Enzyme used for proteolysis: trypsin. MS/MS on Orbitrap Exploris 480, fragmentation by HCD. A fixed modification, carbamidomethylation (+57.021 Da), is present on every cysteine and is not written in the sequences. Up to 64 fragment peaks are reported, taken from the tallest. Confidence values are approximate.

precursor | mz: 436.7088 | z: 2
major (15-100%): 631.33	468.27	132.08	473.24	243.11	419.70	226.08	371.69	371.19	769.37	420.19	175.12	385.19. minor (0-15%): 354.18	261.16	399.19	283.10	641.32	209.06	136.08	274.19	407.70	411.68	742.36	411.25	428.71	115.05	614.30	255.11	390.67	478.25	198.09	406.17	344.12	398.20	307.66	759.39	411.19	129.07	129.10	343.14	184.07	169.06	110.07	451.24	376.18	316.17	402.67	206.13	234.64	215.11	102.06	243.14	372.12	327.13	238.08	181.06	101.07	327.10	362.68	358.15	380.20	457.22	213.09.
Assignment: EGGGVPDNK
Probability: 0.90
Mods: none
Chemical formula: C35H57N11O15
Calculated monoisotopic mass: 871.4036 Da
Mass error: -0.6 ppm
Intensity explained: 14%
Neutral mass: 871.403 Da
Residues whose order the peaks leave open: E1-V5, N8-K9
Peak labels:
ion	m/z
a1	102.06
y1-H2O	129.10
b2-H2O	169.06
b3-H2O	226.08
y2-H2O	243.14
y2	261.16
b4-H2O	283.10
y3	376.18
y4	473.24